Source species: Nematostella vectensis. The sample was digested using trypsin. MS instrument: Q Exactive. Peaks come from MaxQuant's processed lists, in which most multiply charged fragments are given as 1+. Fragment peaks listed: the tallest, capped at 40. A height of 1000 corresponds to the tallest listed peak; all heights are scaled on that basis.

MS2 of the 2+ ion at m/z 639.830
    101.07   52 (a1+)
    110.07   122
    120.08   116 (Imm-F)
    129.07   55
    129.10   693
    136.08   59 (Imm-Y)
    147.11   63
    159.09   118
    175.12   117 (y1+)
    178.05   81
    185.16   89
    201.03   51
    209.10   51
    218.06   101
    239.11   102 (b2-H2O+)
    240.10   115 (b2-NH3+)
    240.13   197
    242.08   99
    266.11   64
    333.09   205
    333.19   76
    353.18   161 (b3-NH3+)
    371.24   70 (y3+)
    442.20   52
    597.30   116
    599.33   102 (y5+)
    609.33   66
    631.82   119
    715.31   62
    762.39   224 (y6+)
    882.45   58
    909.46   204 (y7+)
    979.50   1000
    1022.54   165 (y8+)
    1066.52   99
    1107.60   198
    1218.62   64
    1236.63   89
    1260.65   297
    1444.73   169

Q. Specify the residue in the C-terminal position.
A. Arginine, written R.

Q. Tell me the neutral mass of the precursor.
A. From (m/z − 1.00728) × 2 we get 1277.645 Da.

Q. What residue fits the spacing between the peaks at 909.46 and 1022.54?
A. Between the peaks lies a gap of 113.08, matching leucine or isoleucine (L/I), for which the residue mass is 113.08.

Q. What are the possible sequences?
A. QQLFYNNPVR 99%